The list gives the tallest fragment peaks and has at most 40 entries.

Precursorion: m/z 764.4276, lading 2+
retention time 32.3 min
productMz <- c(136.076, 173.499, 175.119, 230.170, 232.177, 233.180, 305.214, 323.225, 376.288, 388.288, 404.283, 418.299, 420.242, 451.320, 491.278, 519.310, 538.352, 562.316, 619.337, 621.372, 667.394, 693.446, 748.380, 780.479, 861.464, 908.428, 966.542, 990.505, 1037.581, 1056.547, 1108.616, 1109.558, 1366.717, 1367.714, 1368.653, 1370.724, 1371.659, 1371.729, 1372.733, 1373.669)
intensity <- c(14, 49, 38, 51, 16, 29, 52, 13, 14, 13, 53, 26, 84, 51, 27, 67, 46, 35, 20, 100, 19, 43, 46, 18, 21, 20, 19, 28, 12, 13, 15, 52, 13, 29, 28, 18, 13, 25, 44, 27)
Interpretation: [+304.2071]-DAAGELESK[+304.2071], probability 99%
Mass error: -2.0 ppm | Share of listed intensity explained: 38% | Backbone bonds with an ion: 8 of 8 | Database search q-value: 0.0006 | From protein: Choline kinase alpha (Chka, Q01134) | Species: Rattus norvegicus | Precursor neutral mass: 1526.841 Da
Peak identities: y1 (451.320), y2 (538.352), y3 (667.394), y4 (780.479), y6 (966.542), y7 (1037.581), y8 (1108.616), b1 (420.242), b2 (491.278), b3 (562.316), b4 (619.337), b5 (748.380), b6 (861.464), b7 (990.505), whole tag (305.214)

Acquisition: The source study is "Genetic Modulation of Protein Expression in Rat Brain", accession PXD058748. Sample organism: Rattus norvegicus. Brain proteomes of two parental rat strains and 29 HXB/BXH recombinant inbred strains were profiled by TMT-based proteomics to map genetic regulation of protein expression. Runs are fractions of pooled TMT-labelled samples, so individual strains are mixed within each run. Sample details: material: whole brain. The digesting enzyme was trypsin. How were the spectra acquired? On Orbitrap Fusion, using HCD.